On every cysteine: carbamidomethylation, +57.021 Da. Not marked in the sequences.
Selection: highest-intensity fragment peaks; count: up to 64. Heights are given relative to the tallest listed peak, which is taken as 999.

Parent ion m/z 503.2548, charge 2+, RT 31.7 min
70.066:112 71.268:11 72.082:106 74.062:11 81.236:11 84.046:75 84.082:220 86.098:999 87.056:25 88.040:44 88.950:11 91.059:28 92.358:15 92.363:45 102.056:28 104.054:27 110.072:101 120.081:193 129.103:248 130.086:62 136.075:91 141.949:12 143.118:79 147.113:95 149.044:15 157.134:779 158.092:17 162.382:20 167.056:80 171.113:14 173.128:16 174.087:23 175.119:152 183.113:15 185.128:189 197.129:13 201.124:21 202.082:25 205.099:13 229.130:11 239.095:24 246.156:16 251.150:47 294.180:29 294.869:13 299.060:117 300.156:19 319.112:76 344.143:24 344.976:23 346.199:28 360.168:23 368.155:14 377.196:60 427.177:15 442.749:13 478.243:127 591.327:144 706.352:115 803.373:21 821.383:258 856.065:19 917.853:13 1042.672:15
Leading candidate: ALDDLTMAR [near certain]
Elemental formula: C41H72N12O15S | Calculated monoisotopic mass: 1004.4961 Da | Precursor error: -1.0 ppm | Share of listed intensity explained: 57% | Cleavages seen: 7 of 8 | Taxon: Salmo salar | Observed mass: 1004.495 Da
Peak labels: 86.098 is imm. L/I | 88.040 is imm. D | 104.054 is imm. M | 157.134 is a2 | 158.092 is y1-NH3 | 175.119 is y1 | 185.128 is b2 | 229.130 is y2-NH3 | 246.156 is y2 | 300.156 is b3 | 344.143 is int LDD | 360.168 is y3-NH3 | 377.196 is y3 | 478.243 is y4 | 591.327 is y5 | 706.352 is y6 | 803.373 is y7-H2O | 821.383 is y7

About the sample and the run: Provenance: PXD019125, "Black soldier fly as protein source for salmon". Derived from Salmo salar. Sample details: material: skin mucus; time: 7 weeks of feeding. Peptides were produced with trypsin as the protease. For these measurements the instrument was Q Exactive and fragmentation was done by HCD.